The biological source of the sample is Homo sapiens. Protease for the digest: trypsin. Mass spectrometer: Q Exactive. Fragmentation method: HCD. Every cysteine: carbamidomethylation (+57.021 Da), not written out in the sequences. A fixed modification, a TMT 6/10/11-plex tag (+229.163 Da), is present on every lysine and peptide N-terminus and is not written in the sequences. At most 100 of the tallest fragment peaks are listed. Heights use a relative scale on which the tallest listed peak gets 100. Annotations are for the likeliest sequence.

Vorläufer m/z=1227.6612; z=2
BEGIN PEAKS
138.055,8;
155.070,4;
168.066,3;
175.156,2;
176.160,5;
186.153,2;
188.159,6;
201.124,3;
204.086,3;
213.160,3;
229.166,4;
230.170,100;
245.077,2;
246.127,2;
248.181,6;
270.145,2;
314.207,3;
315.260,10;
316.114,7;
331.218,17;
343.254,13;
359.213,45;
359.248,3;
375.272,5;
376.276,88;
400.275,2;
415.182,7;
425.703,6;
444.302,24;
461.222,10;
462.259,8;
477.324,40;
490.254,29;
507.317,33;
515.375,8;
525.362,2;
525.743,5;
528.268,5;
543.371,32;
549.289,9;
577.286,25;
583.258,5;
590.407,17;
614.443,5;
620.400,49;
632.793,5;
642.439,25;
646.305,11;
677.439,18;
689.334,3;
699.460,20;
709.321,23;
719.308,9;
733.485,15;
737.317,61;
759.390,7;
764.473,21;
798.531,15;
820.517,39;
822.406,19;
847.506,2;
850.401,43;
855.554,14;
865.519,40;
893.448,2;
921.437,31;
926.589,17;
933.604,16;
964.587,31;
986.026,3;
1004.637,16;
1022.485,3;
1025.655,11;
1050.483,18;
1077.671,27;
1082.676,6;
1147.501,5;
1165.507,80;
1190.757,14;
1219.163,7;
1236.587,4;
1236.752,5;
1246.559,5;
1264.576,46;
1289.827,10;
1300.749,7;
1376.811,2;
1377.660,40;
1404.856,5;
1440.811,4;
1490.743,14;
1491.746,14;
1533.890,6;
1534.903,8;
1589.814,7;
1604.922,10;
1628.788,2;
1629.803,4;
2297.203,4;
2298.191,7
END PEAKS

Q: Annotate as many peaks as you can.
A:
* 376.28 = y_1
* 477.32 = y_2
* 590.41 = y_3
* 677.44 = y_4
* 764.47 = y_5
* 865.52 = y_6
* 964.59 = y_7
* 1077.67 = y_8
* 1190.76 = y_9
* 1289.83 = y_10
* 1404.86 = y_11
* 1533.89 = y_12
* 1604.92 = y_13
* 359.21 = b_1
* 490.25 = b_2
* 577.29 = b_3
* 737.32 = b_4
* 850.40 = b_5
* 921.44 = b_6
* 1050.48 = b_7
* 1165.51 = b_8
* 1264.58 = b_9
* 1377.66 = b_10
* 1490.74 = b_11
* 1589.81 = b_12
* 359.25 = y_1-NH3
* 847.51 = y_6-H2O
* 719.31 = b_4-H2O
* 1147.50 = b_8-H2O
* 1246.56 = b_9-H2O
* 331.22 = a_1
* 462.26 = a_2
* 549.29 = a_3
* 709.32 = a_4
* 822.41 = a_5
* 893.45 = a_6
* 1022.49 = a_7
* 1236.59 = a_9
* 1219.16 = parent-NH3++
* 201.12 = internal VT
* 213.16 = internal VI
* 245.08 = internal ED
* 314.21 = internal IVT
* 316.11 = internal AED
* 415.18 = internal AEDV
* 230.17 = tag ion
* 1491.75 = b_11 isotope
* 1534.90 = y_12 isotope

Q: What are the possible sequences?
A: EMSCIAEDVIIVTSSLTK
Reliability: confident, 99%
Also possible: none found